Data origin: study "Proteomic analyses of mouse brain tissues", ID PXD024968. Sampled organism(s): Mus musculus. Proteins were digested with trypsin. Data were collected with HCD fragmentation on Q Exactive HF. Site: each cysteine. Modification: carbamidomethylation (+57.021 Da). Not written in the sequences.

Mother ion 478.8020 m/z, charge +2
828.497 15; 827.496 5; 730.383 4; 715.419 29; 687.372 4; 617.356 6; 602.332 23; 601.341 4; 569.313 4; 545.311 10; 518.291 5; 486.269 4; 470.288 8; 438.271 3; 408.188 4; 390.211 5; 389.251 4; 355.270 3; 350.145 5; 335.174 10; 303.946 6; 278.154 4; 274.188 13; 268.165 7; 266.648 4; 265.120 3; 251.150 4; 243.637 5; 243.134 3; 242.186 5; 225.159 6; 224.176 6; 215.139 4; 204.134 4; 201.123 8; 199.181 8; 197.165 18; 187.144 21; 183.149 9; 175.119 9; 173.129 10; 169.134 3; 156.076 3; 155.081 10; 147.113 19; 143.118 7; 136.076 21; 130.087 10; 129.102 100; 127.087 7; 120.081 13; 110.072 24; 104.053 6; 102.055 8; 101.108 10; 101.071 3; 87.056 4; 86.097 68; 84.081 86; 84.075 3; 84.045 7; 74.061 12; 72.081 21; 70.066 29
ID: KLLGPLGMK (prob. 99%)
Mods: none
Chemical formula: C44H81N11O10S
Calculated mass: 955.5889 Da
Precursor mass error: +0.6 ppm
Explained intensity: 58%
Bonds covered: 7 of 8
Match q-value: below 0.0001
Protein match: Glycogen debranching enzyme (Agl, F8VPN4)
Location: 1407-1415
Species: Mus musculus
Order taken from the database: P5-L6
Marked peaks: 147.113 (y1), 278.154 (y2), 335.174 (y3), 545.311 (y5), 602.332 (y6), 715.419 (y7), 828.497 (y8), 242.186 (b2), 355.270 (b3), 129.102 (y1-H2O), 130.087 (y1-NH3), 224.176 (b2-H2O), 225.159 (b2-NH3), 101.108 (a1), 470.288 (parent-NH3^2), 268.165 (LGP internal), 70.066 (P immonium), 84.081 (K-NH3 immonium), 86.097 (L/I immonium), 104.053 (M immonium)